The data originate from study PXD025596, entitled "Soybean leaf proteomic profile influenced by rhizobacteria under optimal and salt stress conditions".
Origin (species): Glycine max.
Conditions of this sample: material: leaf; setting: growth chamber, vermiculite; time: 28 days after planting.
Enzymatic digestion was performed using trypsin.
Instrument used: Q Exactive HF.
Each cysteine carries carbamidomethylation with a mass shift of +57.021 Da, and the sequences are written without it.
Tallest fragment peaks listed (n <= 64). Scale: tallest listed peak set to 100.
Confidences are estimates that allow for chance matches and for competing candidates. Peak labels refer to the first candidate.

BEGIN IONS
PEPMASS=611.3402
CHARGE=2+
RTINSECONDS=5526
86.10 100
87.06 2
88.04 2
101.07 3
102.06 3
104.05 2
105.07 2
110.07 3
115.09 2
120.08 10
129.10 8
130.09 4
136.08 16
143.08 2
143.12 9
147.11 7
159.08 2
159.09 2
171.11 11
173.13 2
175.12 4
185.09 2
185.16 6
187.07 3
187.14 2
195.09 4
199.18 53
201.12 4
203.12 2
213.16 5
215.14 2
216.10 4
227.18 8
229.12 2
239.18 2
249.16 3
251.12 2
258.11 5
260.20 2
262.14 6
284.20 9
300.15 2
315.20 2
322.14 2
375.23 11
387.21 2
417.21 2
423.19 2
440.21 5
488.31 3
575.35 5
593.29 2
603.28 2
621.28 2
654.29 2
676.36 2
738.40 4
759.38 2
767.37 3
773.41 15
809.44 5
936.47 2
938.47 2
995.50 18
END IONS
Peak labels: y1 +K at 147.11, y2 +D at 262.14, y3 +I at 375.23, y4 +I at 488.31, y5 +S at 575.35, y6 +Y at 738.40, y7 +A at 809.44, y8 +E at 938.47, y9 +G at 995.50, b2 +LI at 227.18, b3 +G at 284.20, y1-H2O at 129.10, y1-NH3 at 130.09, a2 at 199.18, internal IG-CO at 143.12, internal GE-CO at 159.08, internal IG at 171.11, internal SI-CO at 173.13, internal GE at 187.07, internal SI at 201.12, internal ID at 229.12, internal GEA at 258.11, internal IGE at 300.15, internal AYS at 322.14, immonium L/I at 86.10, immonium D at 88.04, immonium E at 102.06, immonium Y at 136.08
Match: LIGEAYSIIDK
Confidence: 99%
Theoretical neutral mass: 1220.6653 Da
Explained intensity: 73%
Backbone bonds with an ion: 9 of 10
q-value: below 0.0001
Measured neutral mass: 1220.666 Da